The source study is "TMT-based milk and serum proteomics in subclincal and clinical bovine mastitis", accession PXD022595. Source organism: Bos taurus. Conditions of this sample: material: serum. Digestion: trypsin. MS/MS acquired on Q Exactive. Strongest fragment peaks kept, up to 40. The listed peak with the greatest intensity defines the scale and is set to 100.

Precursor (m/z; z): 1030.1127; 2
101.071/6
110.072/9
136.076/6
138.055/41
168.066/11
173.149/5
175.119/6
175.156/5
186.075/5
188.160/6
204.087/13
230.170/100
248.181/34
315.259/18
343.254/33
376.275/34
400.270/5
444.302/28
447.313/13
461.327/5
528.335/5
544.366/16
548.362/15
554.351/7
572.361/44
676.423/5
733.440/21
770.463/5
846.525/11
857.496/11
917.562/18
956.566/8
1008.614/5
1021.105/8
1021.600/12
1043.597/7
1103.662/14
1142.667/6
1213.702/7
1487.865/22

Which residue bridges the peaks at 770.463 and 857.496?
Observed 87.033, residue mass 87.032, matched to serine (S).

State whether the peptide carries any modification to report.
Yes, this peptide carries a TMT 6/10/11-plex tag on the N-terminus and a TMT 6/10/11-plex tag on K16.

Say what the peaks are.
376.275 (y1 +K(+229.16)), 447.313 (y2 +A), 548.362 (y3 +T), 676.423 (y4 +Q), 733.440 (y5 +G), 846.525 (y6 +L), 917.562 (y7 +A), 1103.662 (y9 +SV), 1487.865 (y13), 343.254 (b1 +(+229.16)-L), 444.302 (b2 +T), 572.361 (b3 +Q), 770.463 (b5 +PT), 857.496 (b6 +S), 956.566 (b7 +V), 1043.597 (b8 +S), 1142.667 (b9 +V), 1213.702 (b10 +A), 554.351 (b3-H2O), 315.259 (a1), 544.366 (a3), 1021.105 (p-H2O^2), 1021.600 (p-NH3^2), 101.071 (imm. Q), 230.170 (cleaved tag)

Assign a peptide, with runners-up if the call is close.
#1 (+229.16)-LTQPTSVSVALGQTAK(+229.16) [0.99]

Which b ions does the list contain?
b1, b2, b3, b5, b6, b7, b8, b9 and b10.

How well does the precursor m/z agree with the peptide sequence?
Compared with the calculated m/z (1030.1118), the error amounts to +0.9 ppm.

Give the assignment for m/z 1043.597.
That's b8 at m/z 1043.597, in other words the first 8 residues (LTQPTSVS), charge 1+.

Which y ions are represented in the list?
y1, y2, y3, y4, y5, y6, y7, y9 and y13.